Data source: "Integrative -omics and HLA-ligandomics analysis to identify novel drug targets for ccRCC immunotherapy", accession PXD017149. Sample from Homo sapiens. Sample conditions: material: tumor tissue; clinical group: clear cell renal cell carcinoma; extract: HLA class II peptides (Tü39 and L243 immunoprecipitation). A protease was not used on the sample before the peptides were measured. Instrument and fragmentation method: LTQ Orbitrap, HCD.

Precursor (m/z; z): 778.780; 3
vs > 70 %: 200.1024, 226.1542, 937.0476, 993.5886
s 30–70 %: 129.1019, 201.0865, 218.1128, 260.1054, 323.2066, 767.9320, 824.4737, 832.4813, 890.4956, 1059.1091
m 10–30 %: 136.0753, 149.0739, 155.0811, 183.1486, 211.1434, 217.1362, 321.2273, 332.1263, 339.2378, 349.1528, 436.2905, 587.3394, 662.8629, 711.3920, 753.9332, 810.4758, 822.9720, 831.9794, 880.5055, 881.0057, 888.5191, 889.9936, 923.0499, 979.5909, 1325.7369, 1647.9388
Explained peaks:
218.1128 y2
349.1528 y3
211.1434 b2
339.2378 b3
436.2905 b4
831.9794 b15(2+)
880.5055 b16(2+)
937.0476 b17(2+)
993.5886 b18(2+)
1059.1091 b19(2+)
200.1024 y2-H2O
201.0865 y2-NH3
332.1263 y3-NH3
321.2273 b3-H2O
822.9720 b15-H2O(2+)
183.1486 a2
226.1542 internal PK
260.1054 internal MQ
323.2066 internal PKP
832.4813 b15(2+) 13C
881.0057 b16(2+) 13C
Proposed sequence: LPKPPKPVSKMRMATPLLMQA
Assignment confidence: good
Competing matches: none close
Elemental formula: C105H184N28O25S3 | Theoretical neutral mass: 2333.3150 Da | Share of listed intensity explained: 62% | Bonds covered: 8 of 20 | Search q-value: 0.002 | Protein's organism: Homo sapiens | Observed mass: 2333.318 Da | Residues whose order the peaks leave open: L1-P2, P5-T15, Q20-A21